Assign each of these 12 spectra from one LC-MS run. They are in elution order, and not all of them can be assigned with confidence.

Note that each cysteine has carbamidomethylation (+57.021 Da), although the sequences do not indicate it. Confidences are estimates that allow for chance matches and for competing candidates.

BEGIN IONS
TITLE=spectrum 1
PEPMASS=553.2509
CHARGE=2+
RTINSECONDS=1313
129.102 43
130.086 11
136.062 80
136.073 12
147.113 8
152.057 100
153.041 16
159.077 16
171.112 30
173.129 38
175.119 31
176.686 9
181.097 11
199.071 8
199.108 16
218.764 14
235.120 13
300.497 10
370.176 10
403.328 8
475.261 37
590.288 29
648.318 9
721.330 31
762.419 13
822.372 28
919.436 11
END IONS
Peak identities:
* 159.077 = a2
* 175.119 = y1
* 475.261 = y4
* 590.288 = y5
* 721.330 = y6
* 822.372 = y7
* 919.436 = y8
Interpretation: DAPTMN(+0.98)ATQR 99%
Source protein: Chaperone protein Skp (ompH, B4F261)

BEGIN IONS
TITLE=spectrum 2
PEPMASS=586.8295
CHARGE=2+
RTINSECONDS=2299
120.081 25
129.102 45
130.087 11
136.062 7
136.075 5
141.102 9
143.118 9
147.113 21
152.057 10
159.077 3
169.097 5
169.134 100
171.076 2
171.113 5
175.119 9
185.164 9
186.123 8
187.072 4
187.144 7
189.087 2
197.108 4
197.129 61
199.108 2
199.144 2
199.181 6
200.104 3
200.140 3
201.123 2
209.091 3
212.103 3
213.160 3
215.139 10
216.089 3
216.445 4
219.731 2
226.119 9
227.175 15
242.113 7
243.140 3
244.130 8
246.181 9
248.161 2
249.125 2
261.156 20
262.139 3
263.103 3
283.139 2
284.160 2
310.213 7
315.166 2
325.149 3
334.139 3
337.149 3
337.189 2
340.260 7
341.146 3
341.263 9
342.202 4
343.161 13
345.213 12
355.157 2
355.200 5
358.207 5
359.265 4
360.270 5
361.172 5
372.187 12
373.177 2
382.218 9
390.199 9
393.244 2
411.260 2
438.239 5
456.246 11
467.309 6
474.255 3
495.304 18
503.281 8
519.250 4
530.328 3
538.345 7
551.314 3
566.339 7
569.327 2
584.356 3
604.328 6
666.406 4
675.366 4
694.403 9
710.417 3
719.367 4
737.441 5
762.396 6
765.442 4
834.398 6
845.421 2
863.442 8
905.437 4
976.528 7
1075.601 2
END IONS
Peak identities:
* 129.102 = y1-H2O
* 130.087 = y1-NH3
* 147.113 = y1
* 169.134 = a2
* 197.129 = b2
* 244.130 = y2-NH3
* 261.156 = y2
* 310.213 = b3
* 361.172 = int. TSAT
* 372.187 = y3-H2O
* 373.177 = y3-NH3
* 390.199 = y3
* 393.244 = b4-H2O
* 411.260 = b4
* 503.281 = y4
* 551.314 = b6-H2O
* 569.327 = b6
* 604.328 = y5
* 675.366 = y6
* 762.396 = y7
* 765.442 = b8-H2O
* 863.442 = y8
* 976.528 = y9
* 1075.601 = y10
Interpretation: PVITSATIENK 99%
Source protein: Outer membrane assembly protein (asmA, B4ESZ0)

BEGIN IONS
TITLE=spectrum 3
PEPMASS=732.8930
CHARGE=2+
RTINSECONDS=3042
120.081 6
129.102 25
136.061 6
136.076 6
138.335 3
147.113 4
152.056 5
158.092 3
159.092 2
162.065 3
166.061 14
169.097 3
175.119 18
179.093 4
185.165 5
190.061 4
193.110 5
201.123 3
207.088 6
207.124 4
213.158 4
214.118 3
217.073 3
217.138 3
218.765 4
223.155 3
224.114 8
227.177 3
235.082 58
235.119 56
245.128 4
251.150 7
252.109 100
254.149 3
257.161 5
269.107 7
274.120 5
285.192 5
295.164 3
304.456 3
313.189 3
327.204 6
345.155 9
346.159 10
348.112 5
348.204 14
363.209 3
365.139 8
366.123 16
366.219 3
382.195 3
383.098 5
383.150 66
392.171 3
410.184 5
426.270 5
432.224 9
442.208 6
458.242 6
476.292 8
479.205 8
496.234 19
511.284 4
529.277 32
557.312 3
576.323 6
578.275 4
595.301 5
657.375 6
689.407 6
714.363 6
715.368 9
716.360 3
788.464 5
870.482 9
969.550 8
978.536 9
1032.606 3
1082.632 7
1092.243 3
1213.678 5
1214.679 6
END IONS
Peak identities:
* 136.076 = Imm-Y
* 185.165 = int. LV-CO
* 207.124 = int. PH-CO
* 213.158 = int. LV
* 214.118 = int. VGG
* 223.155 = int. HL-CO
* 224.114 = a2
* 235.082 = b2-NH3
* 235.119 = int. PH
* 251.150 = int. HL
* 252.109 = b2
* 269.107 = int. HM
* 285.192 = int. GVK
* 295.164 = y2
* 313.189 = int. VGGV
* 327.204 = int. LVGG
* 348.204 = int. PHL
* 365.139 = b3-H2O
* 366.123 = b3-NH3
* 383.150 = b3
* 432.224 = y3
* 479.205 = b4-NH3
* 496.234 = b4
* 529.277 = y4
* 578.275 = b5-NH3
* 595.301 = b5
* 657.375 = y5
* 870.482 = y8
* 969.550 = y9
* 1082.632 = y10
* 1213.678 = y11
* 1214.679 = y11 iso1
Interpretation: NHMLVGGVKPHLY 99%
Source protein: Dihydroorotase (pyrC, B4EYX5)

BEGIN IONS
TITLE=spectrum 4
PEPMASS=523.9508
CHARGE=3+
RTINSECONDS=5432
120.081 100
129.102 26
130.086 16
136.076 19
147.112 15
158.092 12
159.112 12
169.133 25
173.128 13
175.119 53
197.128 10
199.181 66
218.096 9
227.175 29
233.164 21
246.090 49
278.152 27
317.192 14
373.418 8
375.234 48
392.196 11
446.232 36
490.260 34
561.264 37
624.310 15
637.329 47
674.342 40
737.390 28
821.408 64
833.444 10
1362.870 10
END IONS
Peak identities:
* 120.081 = Imm-F
* 158.092 = y1-NH3
* 175.119 = y1
* 375.234 = y3
* 490.260 = y4
* 624.310 = b7
* 637.329 = y5
* 737.390 = b8
* 833.444 = y7
Interpretation: GGTTHLGLPVFN(+0.98)TVR 90%
Source protein: Succinate--CoA ligase [ADP-forming] subunit alpha (sucD, B4ESR2)

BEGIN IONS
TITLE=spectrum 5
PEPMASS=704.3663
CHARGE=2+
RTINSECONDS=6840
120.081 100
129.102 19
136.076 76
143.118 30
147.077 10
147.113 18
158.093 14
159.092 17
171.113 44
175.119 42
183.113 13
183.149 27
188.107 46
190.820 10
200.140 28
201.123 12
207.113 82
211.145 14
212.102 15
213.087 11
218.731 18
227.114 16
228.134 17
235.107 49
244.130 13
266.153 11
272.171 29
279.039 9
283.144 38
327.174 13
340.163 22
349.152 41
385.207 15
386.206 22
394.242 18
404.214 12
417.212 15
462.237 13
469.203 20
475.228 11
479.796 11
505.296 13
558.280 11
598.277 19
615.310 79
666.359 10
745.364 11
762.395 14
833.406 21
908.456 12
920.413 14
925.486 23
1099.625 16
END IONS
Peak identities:
* 120.081 = Imm-F
* 129.102 = y1-H2O
* 147.113 = y1
* 207.113 = a2
* 235.107 = b2
* 340.163 = int. PNQ
* 349.152 = b3
* 386.206 = y3-H2O
* 404.214 = y3
* 417.212 = y7 2+
* 462.237 = b4
* 469.203 = int. PNQE
* 598.277 = y5-NH3
* 615.310 = y5
* 745.364 = y6-NH3
* 833.406 = y7
Interpretation: SFNLIAFPNQEK 99%
Source protein: Cytochrome D ubiquinol oxidase subunit I (cydA, B4ESR3)

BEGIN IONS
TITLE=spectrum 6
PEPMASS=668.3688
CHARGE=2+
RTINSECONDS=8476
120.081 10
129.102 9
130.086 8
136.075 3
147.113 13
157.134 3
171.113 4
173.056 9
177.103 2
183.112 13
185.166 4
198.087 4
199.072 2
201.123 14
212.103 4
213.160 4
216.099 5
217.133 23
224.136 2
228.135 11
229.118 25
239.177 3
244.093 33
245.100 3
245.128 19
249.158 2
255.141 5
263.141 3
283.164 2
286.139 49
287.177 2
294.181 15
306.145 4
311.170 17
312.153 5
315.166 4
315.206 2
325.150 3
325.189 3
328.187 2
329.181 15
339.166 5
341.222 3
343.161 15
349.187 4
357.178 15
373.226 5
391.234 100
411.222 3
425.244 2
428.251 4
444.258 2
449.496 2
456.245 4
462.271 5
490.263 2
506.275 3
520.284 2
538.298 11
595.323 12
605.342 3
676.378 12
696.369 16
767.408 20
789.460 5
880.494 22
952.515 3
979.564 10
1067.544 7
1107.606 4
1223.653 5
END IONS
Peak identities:
* 120.081 = Imm-F
* 129.102 = y1-H2O
* 130.086 = y1-NH3
* 147.113 = y1
* 171.113 = int. AV
* 173.056 = int. DG
* 185.166 = int. VL-CO
* 201.123 = a2
* 213.160 = int. VL
* 217.133 = int. FP-CO
* 228.135 = int. GAV
* 229.118 = b2
* 244.093 = int. DGA
* 245.128 = int. FP
* 286.139 = b3
* 294.181 = y2
* 306.145 = int. TGF
* 329.181 = a4
* 339.166 = b4-H2O
* 343.161 = int. DGAV
* 357.178 = b4
* 373.226 = y3-H2O
* 391.234 = y3
* 428.251 = a5
* 456.245 = b5
* 538.298 = y4
* 595.323 = y5
* 696.369 = y6
* 767.408 = y7
* 880.494 = y8
* 979.564 = y9
Interpretation: LDGAVLATGFPFK 99%
Source protein: Inositol-1-monophosphatase (suhB, B4EZV1)

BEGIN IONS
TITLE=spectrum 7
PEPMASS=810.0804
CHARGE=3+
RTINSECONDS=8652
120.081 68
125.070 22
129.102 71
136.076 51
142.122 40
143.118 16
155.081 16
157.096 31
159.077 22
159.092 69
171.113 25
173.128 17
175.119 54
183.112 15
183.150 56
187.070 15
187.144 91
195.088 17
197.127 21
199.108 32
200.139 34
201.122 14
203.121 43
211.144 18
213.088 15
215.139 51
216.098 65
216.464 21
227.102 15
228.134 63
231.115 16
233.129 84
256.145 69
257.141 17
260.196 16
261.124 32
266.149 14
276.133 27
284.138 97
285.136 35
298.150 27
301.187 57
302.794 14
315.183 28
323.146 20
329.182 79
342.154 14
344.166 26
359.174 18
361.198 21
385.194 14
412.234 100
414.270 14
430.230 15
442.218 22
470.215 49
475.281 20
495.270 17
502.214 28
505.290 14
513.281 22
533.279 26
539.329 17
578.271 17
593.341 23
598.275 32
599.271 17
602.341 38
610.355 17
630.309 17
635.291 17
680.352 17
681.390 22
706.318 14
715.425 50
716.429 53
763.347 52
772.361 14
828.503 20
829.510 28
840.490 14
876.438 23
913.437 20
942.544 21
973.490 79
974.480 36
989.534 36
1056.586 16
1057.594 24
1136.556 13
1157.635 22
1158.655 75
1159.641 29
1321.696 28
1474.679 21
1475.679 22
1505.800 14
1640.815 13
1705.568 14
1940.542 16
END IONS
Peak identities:
* 120.081 = Imm-F
* 159.092 = Imm-W
* 187.144 = a2
* 197.127 = b2-H2O
* 215.139 = b2
* 276.133 = y2-H2O
* 301.187 = a4
* 329.182 = b4
* 578.271 = y4
* 635.291 = y5
* 706.318 = y6
* 763.347 = y7
* 876.438 = y8
* 973.490 = y9
* 1474.679 = y14
* 1475.679 = y14 iso1
Interpretation: ITGGITPWKPTSTDPIGAGHFQF 90%
Source protein: Exported protein (PMI2870, B4EZB0)

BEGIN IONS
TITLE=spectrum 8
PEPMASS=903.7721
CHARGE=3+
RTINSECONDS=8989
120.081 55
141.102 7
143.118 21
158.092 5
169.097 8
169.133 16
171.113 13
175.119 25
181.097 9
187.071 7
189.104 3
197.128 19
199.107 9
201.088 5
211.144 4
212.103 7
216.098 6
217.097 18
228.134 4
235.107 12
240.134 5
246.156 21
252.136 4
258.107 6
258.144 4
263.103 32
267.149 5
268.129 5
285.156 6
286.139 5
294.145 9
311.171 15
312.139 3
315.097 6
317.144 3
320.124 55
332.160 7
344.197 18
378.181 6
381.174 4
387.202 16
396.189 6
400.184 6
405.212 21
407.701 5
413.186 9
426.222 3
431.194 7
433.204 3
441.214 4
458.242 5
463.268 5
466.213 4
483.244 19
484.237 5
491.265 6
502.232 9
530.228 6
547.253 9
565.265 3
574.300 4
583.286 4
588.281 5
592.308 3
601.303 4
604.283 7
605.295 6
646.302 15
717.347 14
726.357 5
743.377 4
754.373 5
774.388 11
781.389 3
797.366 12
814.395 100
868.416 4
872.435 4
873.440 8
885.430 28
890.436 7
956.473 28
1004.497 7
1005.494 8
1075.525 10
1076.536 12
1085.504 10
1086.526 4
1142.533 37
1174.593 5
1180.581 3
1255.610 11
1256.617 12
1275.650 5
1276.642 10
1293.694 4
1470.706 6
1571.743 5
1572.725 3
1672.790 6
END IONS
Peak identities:
* 120.081 = Imm-F
* 141.102 = int. AP-CO
* 143.118 = int. GI-CO
* 158.092 = y1-NH3
* 169.097 = int. AP
* 169.133 = int. PV-CO
* 171.113 = int. GI
* 175.119 = y1
* 187.071 = int. GE
* 197.128 = int. PV
* 201.088 = int. EA
* 212.103 = int. NP
* 216.098 = int. SQ
* 228.134 = int. IN
* 235.107 = a2
* 240.134 = int. AAP
* 258.107 = int. GEA
* 263.103 = b2
* 285.156 = int. GIN
* 286.139 = int. DGI
* 311.171 = int. NPV
* 317.144 = int. TSQ
* 320.124 = b3
* 332.160 = int. PAY
* 344.197 = int. PVF
* 378.181 = int. FFT-H2O
* 396.189 = int. FFT
* 400.184 = int. DGIN
* 405.212 = a4
* 407.701 = y7 2+
* 426.222 = y3
* 433.204 = b4
* 458.242 = int. NPVF
* 466.213 = y4-NH3
* 483.244 = y4
* 491.265 = int. PVFF
* 530.228 = b5-NH3
* 547.253 = b5
* 592.308 = int. PVFFT
* 646.302 = y5
* 717.347 = y6
* 726.357 = b7-NH3
* 743.377 = b7
* 797.366 = y7-NH3
* 814.395 = y7
* 868.416 = y8-NH3
* 872.435 = b8-H2O
* 885.430 = y8
* 890.436 = b8
* 956.473 = y9
* 1085.504 = y10
* 1142.533 = y11
* 1255.610 = y12
* 1256.617 = y12 iso1
* 1470.706 = y14
* 1571.743 = y15
* 1672.790 = y16
Interpretation: FDGINPVFFTTSQLGEAAPAYGNHR 99%
Source protein: Aspartate-semialdehyde dehydrogenase (asd, B4F0U9)

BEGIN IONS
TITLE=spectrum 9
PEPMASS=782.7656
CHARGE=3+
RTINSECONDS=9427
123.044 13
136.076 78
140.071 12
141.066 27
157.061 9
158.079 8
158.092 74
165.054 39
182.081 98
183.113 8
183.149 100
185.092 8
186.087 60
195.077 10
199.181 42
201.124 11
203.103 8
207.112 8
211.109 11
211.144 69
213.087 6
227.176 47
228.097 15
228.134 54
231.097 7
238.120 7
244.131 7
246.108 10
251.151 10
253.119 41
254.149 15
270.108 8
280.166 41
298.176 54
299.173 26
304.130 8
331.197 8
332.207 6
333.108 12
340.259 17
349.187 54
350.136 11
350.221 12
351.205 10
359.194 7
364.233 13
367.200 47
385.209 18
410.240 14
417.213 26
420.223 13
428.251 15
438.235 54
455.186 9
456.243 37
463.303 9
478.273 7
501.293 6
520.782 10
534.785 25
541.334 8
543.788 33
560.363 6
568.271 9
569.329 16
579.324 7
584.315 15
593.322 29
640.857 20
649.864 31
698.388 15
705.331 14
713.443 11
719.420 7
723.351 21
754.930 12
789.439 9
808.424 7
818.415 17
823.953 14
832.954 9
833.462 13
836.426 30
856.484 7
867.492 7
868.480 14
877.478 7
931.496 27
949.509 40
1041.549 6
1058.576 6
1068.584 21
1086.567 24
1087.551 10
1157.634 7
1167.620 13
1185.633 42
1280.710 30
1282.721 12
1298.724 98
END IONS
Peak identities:
* 136.076 = Imm-Y
* 182.081 = y1
* 203.103 = a2
* 213.087 = b2-H2O
* 228.097 = int. SSA-H2O
* 231.097 = b2
* 246.108 = int. SSA
* 253.119 = y2
* 270.108 = b3-H2O
* 280.166 = int. PIS-H2O
* 298.176 = int. PIS
* 299.173 = int. ANL
* 350.136 = y3-NH3
* 350.221 = int. IHV
* 359.194 = int. ISSA
* 364.233 = int. LHL
* 385.209 = int. PISS
* 455.186 = b5-H2O
* 456.243 = int. PISSA
* 463.303 = int. LIHV
* 478.273 = int. NLHL
* 501.293 = int. HLIH
* 534.785 = b10-H2O 2+
* 543.788 = b10 2+
* 568.271 = b6-H2O
* 569.329 = int. PISSAI
* 584.315 = b11-H2O 2+
* 593.322 = y5
* 640.857 = b12-H2O 2+
* 649.864 = b12 2+
* 698.388 = b13 2+
* 705.331 = b7-H2O
* 723.351 = b7
* 754.930 = b14 2+
* 789.439 = b15-H2O 2+
* 818.415 = b8-H2O
* 832.954 = b16-H2O 2+
* 833.462 = b16-NH3 2+
* 836.426 = b8
* 868.480 = b17-H2O 2+
* 877.478 = b17 2+
* 931.496 = b9-H2O
* 949.509 = b9
* 1058.576 = a10
* 1086.567 = b10
* 1157.634 = a11
* 1167.620 = b11-H2O
* 1185.633 = b11
* 1280.710 = b12-H2O
* 1298.724 = b12
Interpretation: ETGANLHLIHVLPISSAIINAY 99%
Source protein: Universal stress protein (uspG2, B4EX86)

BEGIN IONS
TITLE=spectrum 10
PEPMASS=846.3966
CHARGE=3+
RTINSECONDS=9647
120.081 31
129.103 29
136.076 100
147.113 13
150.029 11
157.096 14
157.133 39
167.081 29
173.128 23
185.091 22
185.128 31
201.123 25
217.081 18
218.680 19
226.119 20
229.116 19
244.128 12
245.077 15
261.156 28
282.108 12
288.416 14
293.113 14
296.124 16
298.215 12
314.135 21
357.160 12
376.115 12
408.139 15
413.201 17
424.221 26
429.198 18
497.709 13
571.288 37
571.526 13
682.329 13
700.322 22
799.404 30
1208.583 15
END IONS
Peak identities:
* 120.081 = Imm-F
* 129.103 = y1-H2O
* 136.076 = Imm-Y
* 147.113 = y1
* 157.096 = int. PS-CO
* 157.133 = a2
* 167.081 = int. PS-H2O
* 185.091 = int. PS
* 185.128 = b2
* 217.081 = int. SE
* 244.128 = y2-NH3
* 245.077 = int. DE
* 261.156 = y2
* 293.113 = int. YE
* 296.124 = int. PSE-H2O
* 298.215 = b3
* 314.135 = int. PSE
* 408.139 = int. YED
* 413.201 = int. PSEV
* 424.221 = y3
* 571.288 = y4
* 682.329 = y5-H2O
* 700.322 = y5
* 799.404 = y6
Interpretation: ALIDEM(+15.99)ASAYEDPSEVVEFYNK isolated at M+1 90%
Source protein: Trigger factor (tig, B4EU52)

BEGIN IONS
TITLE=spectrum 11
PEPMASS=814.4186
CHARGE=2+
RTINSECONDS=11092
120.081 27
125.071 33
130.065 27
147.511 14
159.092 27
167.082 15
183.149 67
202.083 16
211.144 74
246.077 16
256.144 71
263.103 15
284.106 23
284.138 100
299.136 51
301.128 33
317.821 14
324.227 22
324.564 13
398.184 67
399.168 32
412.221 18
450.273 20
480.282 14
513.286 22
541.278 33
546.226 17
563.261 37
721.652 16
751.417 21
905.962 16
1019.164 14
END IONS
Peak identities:
* 120.081 = Imm-F
* 159.092 = Imm-W
* 202.083 = b2
* 263.103 = y2-NH3
* 299.136 = b3
* 324.227 = int. LPL
* 398.184 = int. PWN
* 412.221 = b4
* 541.278 = int. PLLGC
* 546.226 = y4-NH3
* 563.261 = y4
Interpretation: NSPLPLLGCIPWNF 80%

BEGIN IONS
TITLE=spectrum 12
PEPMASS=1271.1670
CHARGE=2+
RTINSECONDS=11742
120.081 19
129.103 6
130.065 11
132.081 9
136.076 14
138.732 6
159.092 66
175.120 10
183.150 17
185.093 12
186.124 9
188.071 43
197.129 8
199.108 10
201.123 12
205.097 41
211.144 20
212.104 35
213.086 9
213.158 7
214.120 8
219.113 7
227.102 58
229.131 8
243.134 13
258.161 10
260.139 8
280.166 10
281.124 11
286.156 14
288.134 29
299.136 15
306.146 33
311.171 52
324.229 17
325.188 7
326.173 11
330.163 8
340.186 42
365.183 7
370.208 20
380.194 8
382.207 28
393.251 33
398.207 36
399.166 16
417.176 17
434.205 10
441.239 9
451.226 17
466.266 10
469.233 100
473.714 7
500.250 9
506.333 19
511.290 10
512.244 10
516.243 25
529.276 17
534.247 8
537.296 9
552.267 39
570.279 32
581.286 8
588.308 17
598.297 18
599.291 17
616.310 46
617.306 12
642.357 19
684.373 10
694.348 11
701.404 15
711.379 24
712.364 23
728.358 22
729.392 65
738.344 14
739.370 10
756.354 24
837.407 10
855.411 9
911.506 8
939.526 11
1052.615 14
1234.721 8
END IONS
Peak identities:
* 120.081 = Imm-F
* 159.092 = Imm-W
* 183.150 = int. LP-CO
* 185.093 = b2
* 186.124 = int. NV-CO
* 199.108 = int. PE-CO
* 201.123 = int. IS
* 205.097 = y1
* 211.144 = int. LP
* 212.104 = int. PN
* 214.120 = int. NV
* 219.113 = int. AF
* 227.102 = int. PE
* 243.134 = int. EL
* 258.161 = int. WV-CO
* 281.124 = b3-H2O
* 286.156 = int. WV
* 288.134 = y2-H2O
* 299.136 = b3
* 306.146 = y2
* 311.171 = int. PNV
* 324.229 = int. LPL
* 340.186 = int. IPE
* 370.208 = a4
* 380.194 = b4-H2O
* 382.207 = int. PNVA
* 398.207 = b4
* 417.176 = y3-H2O
* 451.226 = b5-H2O
* 469.233 = b5
* 516.243 = y4-H2O
* 529.276 = int. PNVAF
* 570.279 = int. PELET
* 598.297 = b6-H2O
* 599.291 = b6-NH3
* 616.310 = b6
* 642.357 = int. PNVAFL
* 701.404 = a7
* 711.379 = b7-H2O
* 712.364 = b7-NH3
* 729.392 = b7
* 756.354 = int. PELETW
* 939.526 = b9
* 1052.615 = b10
* 1234.721 = b12-H2O
Interpretation: SPNVAFLPLISIPELETWVETW 99%
Source protein: ribonucleoside-diphosphate reductase (nrdB, B4EZ32)

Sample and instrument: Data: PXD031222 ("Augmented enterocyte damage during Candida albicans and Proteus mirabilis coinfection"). The study covers Candida albicans and Proteus mirabilis HI4320. The sample: strain: HI4320; medium: KBM cell culture medium; treatment: none (unconditioned medium); time: 5 h. Cleaved with trypsin. What were the spectra measured on? Q Exactive HF.